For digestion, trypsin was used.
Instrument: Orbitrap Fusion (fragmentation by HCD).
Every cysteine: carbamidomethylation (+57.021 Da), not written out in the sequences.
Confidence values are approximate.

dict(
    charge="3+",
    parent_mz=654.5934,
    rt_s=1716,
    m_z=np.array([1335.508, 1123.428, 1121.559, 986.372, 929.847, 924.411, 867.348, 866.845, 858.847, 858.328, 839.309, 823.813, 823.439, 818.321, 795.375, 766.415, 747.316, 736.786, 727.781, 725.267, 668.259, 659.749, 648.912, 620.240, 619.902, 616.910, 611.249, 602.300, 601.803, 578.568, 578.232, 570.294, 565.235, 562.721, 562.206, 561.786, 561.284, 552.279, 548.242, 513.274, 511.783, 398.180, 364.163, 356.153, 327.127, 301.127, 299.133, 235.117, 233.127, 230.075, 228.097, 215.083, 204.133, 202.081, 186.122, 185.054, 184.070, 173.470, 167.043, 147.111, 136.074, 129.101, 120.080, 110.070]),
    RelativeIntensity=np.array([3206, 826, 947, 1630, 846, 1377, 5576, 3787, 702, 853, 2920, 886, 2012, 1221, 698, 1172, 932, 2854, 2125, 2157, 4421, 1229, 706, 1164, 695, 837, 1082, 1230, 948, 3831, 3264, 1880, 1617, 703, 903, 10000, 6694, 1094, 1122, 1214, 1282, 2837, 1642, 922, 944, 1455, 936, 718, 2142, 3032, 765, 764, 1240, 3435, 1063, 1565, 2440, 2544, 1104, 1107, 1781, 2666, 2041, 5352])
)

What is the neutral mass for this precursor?
Computed: 1960.758 Da. Method: (m/z − 1.00728) × 3.

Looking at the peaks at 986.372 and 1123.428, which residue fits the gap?
Observed 137.056, residue mass 137.059, matched to histidine (H).

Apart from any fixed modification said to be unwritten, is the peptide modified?
No modification to report.

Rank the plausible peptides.
NDPYHPDHFNCSNCGK
P(correct): 0.99
Other possibilities: none

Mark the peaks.
imm. H (110.07) | imm. F (120.08) | y1-H2O (129.10) | imm. Y (136.07) | y1 (147.11) | y2-H2O (186.12) | a2 (202.08) | y2 (204.13) | b2 (230.08) | internal-HP (235.12) | a3 (299.13) | internal-YH (301.13) | b3 (327.13) | y3 (364.16) | internal-PYH (398.18) | y5 (565.24) | y14+++ (578.23) | y14+++ isotope (578.57) | internal-PDHFN (611.25) | prec-NH3+++ (648.91) | y11-NH3++ (659.75) | y11++ (668.26) | y6 (725.27) | y12-H2O++ (727.78) | y12++ (736.79) | internal-PYHPDH (747.32) | y13++ (818.32) | y7 (839.31) | y14-NH3++ (858.33) | y14++ (866.85) | y14++ isotope (867.35) | y8 (986.37) | y9 (1123.43) | y11 (1335.51)